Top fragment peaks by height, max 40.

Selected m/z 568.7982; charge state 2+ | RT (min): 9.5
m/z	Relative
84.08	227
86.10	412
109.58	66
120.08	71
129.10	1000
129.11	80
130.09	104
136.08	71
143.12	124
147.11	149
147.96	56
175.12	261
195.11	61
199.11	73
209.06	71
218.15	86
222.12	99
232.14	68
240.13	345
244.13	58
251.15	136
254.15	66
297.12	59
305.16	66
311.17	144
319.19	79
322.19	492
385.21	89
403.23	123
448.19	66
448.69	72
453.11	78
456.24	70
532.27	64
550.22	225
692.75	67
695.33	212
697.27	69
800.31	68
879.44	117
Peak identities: 147.11 = y1; 218.15 = y2; 403.23 = y4; 532.27 = y5; 695.33 = y6; 879.44 = y8; 129.10 = y1-18; 130.09 = y1-17; 240.13 = b2-18; 311.17 = b3-18; 84.08 = immonium K-17; 86.10 = immonium L/I; 136.08 = immonium Y
Top hit: EKAIYEGQAK [0.99]
Mass error: -4.8 ppm | Matched intensity: 52% | Backbone bonds with an ion: 6 of 9 | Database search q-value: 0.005 | Source protein: Elongation factor Ts (tsf, A0A0K2GC36) | Protein positions: 122-131 | Taxon: Nitrospira moscoviensis | Order taken from the database: E1-K2, A3-I4, G7-Q8

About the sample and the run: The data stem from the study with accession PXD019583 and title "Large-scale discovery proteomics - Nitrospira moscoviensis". This one is from Nitrospira moscoviensis. Recorded for this sample: run type: fraction series; strain: M-1; genome: NZ_CP011801.1; material: cells; medium: NOB mineral salts medium with nitrite; setting: membrane bioreactor, steady state; extract: soluble protein fraction, high pH reversed-phase fractionated; fraction: high pH fraction 1. Proteins were subjected to digestion with trypsin. The peptides were measured on Q Exactive.